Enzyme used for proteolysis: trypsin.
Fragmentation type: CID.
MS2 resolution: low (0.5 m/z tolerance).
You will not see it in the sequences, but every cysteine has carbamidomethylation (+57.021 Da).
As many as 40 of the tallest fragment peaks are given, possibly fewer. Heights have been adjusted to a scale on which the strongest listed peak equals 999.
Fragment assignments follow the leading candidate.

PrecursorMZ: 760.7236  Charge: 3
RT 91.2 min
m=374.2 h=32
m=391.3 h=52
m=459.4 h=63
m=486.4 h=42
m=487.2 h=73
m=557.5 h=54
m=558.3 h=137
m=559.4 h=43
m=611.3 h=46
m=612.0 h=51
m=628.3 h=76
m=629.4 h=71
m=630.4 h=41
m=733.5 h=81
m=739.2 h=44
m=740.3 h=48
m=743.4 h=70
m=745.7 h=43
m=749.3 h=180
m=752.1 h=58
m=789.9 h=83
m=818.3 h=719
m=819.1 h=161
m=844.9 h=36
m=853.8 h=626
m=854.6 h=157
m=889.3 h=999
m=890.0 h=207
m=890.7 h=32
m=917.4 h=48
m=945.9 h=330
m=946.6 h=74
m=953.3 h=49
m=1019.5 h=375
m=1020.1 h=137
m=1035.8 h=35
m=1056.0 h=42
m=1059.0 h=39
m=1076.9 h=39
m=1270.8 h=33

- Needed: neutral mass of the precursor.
  2279.149 Da. Working: subtract the proton mass 1.00728 from the m/z, then multiply by 3.

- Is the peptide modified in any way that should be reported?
  None to report.

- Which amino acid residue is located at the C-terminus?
  Residue: lysine (K).

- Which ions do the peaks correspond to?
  {"1035.8": "y_9", "611.3": "y_11 2+", "789.9": "y_14 2+", "818.3": "y_15 2+", "853.8": "y_16 2+", "889.3": "y_17 2+", "945.9": "y_18 2+", "1019.5": "y_19 2+", "1076.9": "y_20 2+", "391.3": "b_3", "946.6": "y_8-H2O", "374.2": "b_3-NH3", "487.2": "b_4-NH3", "558.3": "b_5-NH3", "628.3": "b_6-H2O"}

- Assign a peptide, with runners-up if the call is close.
  #1 QDFIAAGLNEGEANKYEAIVK - 99%

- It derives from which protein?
  Type VII secretion system accessory factor EsaA (esaA, P0C049), residues 402 to 422.

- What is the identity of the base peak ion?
  m/z 889.3 = y_17 2+; the last 17 residues (AAGLNEGEANKYEAIVK), charge 2+.

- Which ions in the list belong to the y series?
  y9, y11, y14, y15, y16, y17, y18, y19 and y20.